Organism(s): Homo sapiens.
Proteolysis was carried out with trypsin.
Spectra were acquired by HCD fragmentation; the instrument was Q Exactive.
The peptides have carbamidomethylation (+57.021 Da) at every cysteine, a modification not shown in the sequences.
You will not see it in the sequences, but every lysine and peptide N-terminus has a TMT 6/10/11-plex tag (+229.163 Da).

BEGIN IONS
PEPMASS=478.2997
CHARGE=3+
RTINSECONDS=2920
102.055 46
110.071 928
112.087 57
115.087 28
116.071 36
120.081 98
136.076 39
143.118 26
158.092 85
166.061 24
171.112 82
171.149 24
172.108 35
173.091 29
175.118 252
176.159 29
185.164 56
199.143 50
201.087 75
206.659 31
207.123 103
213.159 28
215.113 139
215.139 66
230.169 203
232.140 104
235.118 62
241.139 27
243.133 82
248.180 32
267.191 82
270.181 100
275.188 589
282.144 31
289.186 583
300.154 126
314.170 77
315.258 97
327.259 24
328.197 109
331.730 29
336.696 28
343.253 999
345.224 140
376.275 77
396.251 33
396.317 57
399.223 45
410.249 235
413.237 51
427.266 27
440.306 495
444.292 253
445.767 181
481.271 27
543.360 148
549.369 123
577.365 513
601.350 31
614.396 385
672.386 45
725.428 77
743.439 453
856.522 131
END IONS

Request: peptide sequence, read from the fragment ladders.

The uncharged mass of the precursor at m/z 478.2997 (3+) is 1431.877 Da.

y series, reading in from the C-terminus, initial value water plus a proton (19.018):
y1 175.118: +156.100 = R
y2 232.140: +57.022 = G
y3 345.224: +113.084 = L/I
y4 444.292: +99.068 = V
y5 543.360: +99.068 = V
y6 614.396: +71.036 = A
y7 743.439: +129.043 = E
y8 856.522: +113.083 = L/I
Gap between the last y ion and the whole peptide (MH+): 576.36 = unidentified residues

b ions in order from the N-terminus, measured from a proton (1.007):
b1 343.253: +342.246 = L/I with the terminal +229.16
b2 440.306: +97.053 = P
b3 577.365: +137.059 = H

The assignment is LPHLEAVVIGR, and calculation gives its mass as 1431.876 Da. The masses do not tell L from I, so that choice is not read from the ladders.

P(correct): 99%
Interpreted peaks: 102.055 immonium E; 110.071 immonium H; 112.087 immonium R-NH3; 143.118 int. AV-CO; 158.092 y1-NH3; 171.112 int. AV; 171.149 int. VV-CO; 173.091 int. EA-CO; 175.118 y1; 185.164 int. VI-CO; 199.143 int. VV; 201.087 int. EA; 207.123 int. PH-CO; 213.159 int. VI; 215.113 y2-NH3; 215.139 int. LE-CO; 230.169 whole tag; 232.140 y2; 235.118 int. PH; 243.133 int. LE; 270.181 int. AVV; 282.144 int. EAV-H2O; 289.186 b3 2+; 300.154 int. EAV; 314.170 int. LEA; 315.258 a1; 328.197 y3-NH3; 343.253 b1; 345.224 y3; 399.223 int. EAVV; 410.249 b5 2+; 413.237 int. LEAV; 427.266 y4-NH3; 440.306 b2; 444.292 y4; 445.767 b6 2+; 543.360 y5; 549.369 a3; 577.365 b3; 614.396 y6; 725.428 y7-H2O; 743.439 y7; 856.522 y8